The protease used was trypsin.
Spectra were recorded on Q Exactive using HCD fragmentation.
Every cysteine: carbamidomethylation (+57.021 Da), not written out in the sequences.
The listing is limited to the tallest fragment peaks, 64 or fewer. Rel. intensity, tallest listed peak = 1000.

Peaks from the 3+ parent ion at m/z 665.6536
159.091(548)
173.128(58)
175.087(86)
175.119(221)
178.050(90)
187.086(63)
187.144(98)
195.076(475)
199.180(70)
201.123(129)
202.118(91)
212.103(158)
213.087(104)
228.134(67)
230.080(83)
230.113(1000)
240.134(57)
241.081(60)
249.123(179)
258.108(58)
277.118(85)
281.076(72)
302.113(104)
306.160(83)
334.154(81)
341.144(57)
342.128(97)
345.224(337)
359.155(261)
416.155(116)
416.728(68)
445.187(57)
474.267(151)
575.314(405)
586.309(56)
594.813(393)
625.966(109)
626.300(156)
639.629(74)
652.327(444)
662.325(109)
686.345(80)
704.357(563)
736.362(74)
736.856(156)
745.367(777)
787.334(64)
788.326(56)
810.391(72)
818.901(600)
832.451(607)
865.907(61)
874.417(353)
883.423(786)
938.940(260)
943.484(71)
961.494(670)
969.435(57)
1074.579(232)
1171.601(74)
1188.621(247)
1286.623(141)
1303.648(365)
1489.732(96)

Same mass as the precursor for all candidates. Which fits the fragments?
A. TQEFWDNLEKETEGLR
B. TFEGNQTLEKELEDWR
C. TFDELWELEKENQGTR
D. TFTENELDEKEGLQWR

It is A, TQEFWDNLEKETEGLR. The number of matched b and y ions is 19 for A, 2 for B, 2 for C and 2 for D.

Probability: 0.99
Annotated peaks: 175.119 (y1); 345.224 (y3); 474.267 (y4); 575.314 (y5); 704.357 (y6); 832.451 (y7); 416.728 (y7^2); 961.494 (y8); 1074.579 (y9); 1188.621 (y10); 594.813 (y10^2); 1303.648 (y11); 652.327 (y11^2); 1489.732 (y12); 745.367 (y12^2); 818.901 (y13^2); 883.423 (y14^2); 230.113 (b2); 359.155 (b3); 686.345 (y6-H2O); 943.484 (y8-H2O); 1171.601 (y10-NH3); 1286.623 (y11-NH3); 736.362 (y12-H2O^2); 736.856 (y12-NH3^2); 810.391 (y13-NH3^2); 874.417 (y14-H2O^2); 938.940 (y15-NH3^2); 212.103 (b2-H2O); 213.087 (b2-NH3); 341.144 (b3-H2O); 342.128 (b3-NH3); 202.118 (a2); 228.134 (NL internal); 249.123 (EF-CO internal); 258.108 (QE internal); 277.118 (EF internal); 302.113 (WD internal); 306.160 (FW-CO internal); 334.154 (FW internal); 416.155 (WDN internal); 159.091 (imm(W))